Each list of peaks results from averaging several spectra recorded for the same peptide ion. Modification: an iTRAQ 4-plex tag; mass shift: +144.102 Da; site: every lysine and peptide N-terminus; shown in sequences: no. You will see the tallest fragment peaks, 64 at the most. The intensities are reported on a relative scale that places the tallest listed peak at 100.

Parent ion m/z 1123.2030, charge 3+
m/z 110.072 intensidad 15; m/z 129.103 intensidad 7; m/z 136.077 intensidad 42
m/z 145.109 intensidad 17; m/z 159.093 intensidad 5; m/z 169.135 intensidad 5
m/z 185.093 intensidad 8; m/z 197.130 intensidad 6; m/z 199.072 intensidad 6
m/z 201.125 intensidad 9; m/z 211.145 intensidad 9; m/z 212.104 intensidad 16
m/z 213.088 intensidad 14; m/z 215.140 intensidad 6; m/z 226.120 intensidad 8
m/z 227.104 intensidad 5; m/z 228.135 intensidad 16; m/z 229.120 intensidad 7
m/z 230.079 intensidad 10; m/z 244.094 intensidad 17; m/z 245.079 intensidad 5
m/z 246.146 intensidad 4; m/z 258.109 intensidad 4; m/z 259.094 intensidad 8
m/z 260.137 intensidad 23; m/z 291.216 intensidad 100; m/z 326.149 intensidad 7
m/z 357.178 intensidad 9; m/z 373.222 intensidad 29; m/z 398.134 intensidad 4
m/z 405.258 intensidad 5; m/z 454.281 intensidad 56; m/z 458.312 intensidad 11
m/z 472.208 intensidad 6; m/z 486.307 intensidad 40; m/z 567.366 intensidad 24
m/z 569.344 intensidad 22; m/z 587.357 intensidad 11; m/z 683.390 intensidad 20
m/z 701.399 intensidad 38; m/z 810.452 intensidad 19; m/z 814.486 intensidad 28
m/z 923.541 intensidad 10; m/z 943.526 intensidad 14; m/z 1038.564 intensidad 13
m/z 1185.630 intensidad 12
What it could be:
1. DILTNIEGNDNEETYDTTFDINELYK	99%
Modifications: only the fixed ones; Theoretical neutral mass: 3366.5871 Da; Matched intensity: 83%; Cleavages seen: 14 of 25; Order not shown by the fragments: G8-T18, N22-E23
Explained peaks:
m/z 110.072 intensidad 15 [?]; m/z 129.103 intensidad 7 [?]; m/z 136.077 intensidad 42 [Imm-Y]
m/z 145.109 intensidad 17 [intact tag]; m/z 159.093 intensidad 5 [?]; m/z 169.135 intensidad 5 [?]
m/z 185.093 intensidad 8 [?]; m/z 197.130 intensidad 6 [int LT-H2O]; m/z 199.072 intensidad 6 [?]
m/z 201.125 intensidad 9 [int DI-CO]; m/z 211.145 intensidad 9 [?]; m/z 212.104 intensidad 16 [?]
m/z 213.088 intensidad 14 [?]; m/z 215.140 intensidad 6 [int LT]; m/z 226.120 intensidad 8 [?]
m/z 227.104 intensidad 5 [?]; m/z 228.135 intensidad 16 [int NI]; m/z 229.120 intensidad 7 [int DI]
m/z 230.079 intensidad 10 [int ND]; m/z 244.094 intensidad 17 [int NE]; m/z 245.079 intensidad 5 [?]
m/z 246.146 intensidad 4 [?]; m/z 258.109 intensidad 4 [?]; m/z 259.094 intensidad 8 [int EE]
m/z 260.137 intensidad 23 [b1]; m/z 291.216 intensidad 100 [y1]; m/z 326.149 intensidad 7 [?]
m/z 357.178 intensidad 9 [int NIE]; m/z 373.222 intensidad 29 [b2]; m/z 398.134 intensidad 4 [?]
m/z 405.258 intensidad 5 [?]; m/z 454.281 intensidad 56 [y2]; m/z 458.312 intensidad 11 [a3]
m/z 472.208 intensidad 6 [int DINE]; m/z 486.307 intensidad 40 [b3]; m/z 567.366 intensidad 24 [y3]
m/z 569.344 intensidad 22 [b4-H2O]; m/z 587.357 intensidad 11 [b4]; m/z 683.390 intensidad 20 [b5-H2O]
m/z 701.399 intensidad 38 [b5]; m/z 810.452 intensidad 19 [y5]; m/z 814.486 intensidad 28 [b6]
m/z 923.541 intensidad 10 [y6]; m/z 943.526 intensidad 14 [b7]; m/z 1038.564 intensidad 13 [y7]
m/z 1185.630 intensidad 12 [y8]

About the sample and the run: Source species: Plasmodium falciparum. Dissociation method: HCD.